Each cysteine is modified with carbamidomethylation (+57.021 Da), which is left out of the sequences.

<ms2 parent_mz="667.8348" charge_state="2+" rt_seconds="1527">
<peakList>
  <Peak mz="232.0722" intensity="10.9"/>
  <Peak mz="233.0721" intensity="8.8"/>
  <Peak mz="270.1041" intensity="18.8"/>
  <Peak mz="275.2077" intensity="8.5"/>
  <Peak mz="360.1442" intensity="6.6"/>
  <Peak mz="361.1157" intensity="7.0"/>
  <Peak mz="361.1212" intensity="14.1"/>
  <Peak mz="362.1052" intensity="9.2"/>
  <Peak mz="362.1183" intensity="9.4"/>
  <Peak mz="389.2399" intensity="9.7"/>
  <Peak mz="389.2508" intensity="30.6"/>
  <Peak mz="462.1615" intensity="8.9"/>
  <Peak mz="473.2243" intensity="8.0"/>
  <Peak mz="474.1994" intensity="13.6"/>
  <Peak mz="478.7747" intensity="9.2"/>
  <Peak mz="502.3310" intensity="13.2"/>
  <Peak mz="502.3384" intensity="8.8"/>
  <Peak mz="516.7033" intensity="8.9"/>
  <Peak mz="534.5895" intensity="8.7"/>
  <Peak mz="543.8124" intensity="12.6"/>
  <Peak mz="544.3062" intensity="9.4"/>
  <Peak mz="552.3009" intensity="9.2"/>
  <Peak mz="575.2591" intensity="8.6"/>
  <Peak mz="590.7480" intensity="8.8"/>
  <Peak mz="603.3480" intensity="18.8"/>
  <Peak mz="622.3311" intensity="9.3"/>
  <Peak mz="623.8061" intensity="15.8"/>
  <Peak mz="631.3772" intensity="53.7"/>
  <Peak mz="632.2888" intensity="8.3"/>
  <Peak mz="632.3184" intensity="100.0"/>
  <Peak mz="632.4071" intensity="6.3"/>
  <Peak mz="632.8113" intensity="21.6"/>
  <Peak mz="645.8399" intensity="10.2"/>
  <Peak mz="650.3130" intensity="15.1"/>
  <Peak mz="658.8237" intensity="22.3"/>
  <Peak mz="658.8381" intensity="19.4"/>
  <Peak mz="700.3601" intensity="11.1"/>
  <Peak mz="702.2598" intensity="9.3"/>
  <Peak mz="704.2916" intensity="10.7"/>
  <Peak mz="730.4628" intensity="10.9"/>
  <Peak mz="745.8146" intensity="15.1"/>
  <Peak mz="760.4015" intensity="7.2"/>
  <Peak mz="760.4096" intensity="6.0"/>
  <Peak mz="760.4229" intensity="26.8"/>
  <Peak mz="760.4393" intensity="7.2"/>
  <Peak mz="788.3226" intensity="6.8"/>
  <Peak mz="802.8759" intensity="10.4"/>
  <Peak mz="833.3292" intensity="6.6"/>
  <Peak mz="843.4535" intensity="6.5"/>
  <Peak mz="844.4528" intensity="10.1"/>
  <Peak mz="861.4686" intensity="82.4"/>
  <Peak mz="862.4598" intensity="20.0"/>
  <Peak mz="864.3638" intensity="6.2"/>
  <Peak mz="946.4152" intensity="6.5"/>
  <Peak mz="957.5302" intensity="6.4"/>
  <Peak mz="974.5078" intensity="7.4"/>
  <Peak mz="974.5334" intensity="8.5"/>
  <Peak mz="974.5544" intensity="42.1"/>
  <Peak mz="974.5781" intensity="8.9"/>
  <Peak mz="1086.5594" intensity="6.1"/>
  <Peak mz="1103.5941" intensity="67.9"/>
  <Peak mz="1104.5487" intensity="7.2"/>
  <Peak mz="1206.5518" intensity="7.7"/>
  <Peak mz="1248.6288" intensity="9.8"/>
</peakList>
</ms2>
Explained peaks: 275.2077: y2; 389.2508: y3; 502.3384: y4; 631.3772: y5; 760.4229: y6; 861.4686: y7; 974.5544: y8; 1103.5941: y9; 552.3009: y9^2; 632.3184: y10^2; 232.0722: b2; 361.1157: b3; 474.1994: b4; 575.2591: b5; 704.2916: b6; 833.3292: b7; 946.4152: b8; 843.4535: y7-H2O; 844.4528: y7-NH3; 957.5302: y8-NH3; 478.7747: y8-H2O^2; 1086.5594: y9-NH3; 623.8061: y10-NH3^2; 658.8237: p-H2O^2; 473.2243: int. ELTE
Likeliest peptide: ACELTEEINKK
Probability correct: 99%
Other possibilities: none found
Modified residues: only the fixed ones
Molecular formula: C55H95N15O21S
Monoisotopic mass: 1333.6548 Da
Precursor mass error: +0.2 ppm
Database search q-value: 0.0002
Protein's organism: Candidatus Lokiarchaeum
Observed mass: 1333.655 Da
Residues the ladder does not order: none

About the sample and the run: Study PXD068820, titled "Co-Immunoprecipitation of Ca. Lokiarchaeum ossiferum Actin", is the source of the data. Material from Candidatus Lokiarchaeum ossiferum was analysed. Sample details: material: formaldehyde-crosslinked cell lysate; treatment: IgG beads (control); extract: immunoprecipitation, on-bead digest. Cleaved with trypsin. Instrument: timsTOF HT.